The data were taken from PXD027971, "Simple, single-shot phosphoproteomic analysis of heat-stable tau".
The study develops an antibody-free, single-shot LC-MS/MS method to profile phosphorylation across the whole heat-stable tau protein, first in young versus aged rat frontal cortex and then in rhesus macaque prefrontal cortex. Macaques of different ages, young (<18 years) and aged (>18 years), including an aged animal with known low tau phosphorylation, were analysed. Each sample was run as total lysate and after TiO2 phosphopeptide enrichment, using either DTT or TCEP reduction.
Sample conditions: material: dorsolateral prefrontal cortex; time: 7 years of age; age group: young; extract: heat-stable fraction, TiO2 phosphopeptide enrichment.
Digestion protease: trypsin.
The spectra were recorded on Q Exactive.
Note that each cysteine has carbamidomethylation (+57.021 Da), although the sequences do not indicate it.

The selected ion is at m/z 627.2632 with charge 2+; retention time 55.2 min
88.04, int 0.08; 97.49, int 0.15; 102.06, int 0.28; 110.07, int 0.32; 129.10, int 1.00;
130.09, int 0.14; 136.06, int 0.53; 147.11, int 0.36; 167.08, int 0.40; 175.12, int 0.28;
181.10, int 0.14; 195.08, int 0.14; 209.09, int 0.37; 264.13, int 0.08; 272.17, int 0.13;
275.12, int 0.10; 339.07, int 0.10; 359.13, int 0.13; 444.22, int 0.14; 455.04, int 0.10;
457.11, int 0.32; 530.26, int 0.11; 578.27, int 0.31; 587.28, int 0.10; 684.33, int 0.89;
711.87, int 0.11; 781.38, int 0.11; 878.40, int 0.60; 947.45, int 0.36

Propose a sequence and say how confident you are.
1) (-17.03)-QPPS(+79.97)PPGPEER (0.99)

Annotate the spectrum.
102.06 [imm. E] | 175.12 [y1] | 181.10 [a2] | 209.09 [b2] | 530.26 [y4] | 578.27 [parent-H3PO4++] | 587.28 [y5] | 684.33 [y6] | 781.38 [y7] | 947.45 [y9-H3PO4]

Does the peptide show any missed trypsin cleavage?
None present.

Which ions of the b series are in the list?
b2.

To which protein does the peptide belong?
Capping protein inhibiting regulator of actin dynamics (CRACD, A0A1D5R6L4, Macaca mulatta), residues 1021 to 1031 (not unique: other genes encoding it, 2).

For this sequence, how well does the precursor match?
The expected m/z is 627.2635, making the error -0.5 ppm.